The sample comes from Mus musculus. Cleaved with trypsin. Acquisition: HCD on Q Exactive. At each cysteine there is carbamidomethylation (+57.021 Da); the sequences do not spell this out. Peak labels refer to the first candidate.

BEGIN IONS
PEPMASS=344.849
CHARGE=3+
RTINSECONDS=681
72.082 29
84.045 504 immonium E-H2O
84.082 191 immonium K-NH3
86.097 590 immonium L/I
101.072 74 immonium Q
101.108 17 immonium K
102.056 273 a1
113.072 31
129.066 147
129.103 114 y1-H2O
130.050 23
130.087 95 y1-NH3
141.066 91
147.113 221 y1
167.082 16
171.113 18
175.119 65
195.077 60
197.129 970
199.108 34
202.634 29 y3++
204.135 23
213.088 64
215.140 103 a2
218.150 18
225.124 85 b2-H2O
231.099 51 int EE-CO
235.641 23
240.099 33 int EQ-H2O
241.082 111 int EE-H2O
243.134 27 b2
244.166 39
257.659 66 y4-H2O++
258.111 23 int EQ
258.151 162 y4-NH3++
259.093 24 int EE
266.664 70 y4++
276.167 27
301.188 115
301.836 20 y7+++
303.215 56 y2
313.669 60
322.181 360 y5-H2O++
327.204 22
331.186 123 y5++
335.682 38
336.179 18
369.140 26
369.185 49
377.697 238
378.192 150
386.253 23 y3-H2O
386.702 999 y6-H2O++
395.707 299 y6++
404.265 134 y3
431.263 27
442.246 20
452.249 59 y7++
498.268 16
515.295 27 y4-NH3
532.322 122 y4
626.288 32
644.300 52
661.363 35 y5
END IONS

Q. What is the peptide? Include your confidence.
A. ELEEQTRK [99%]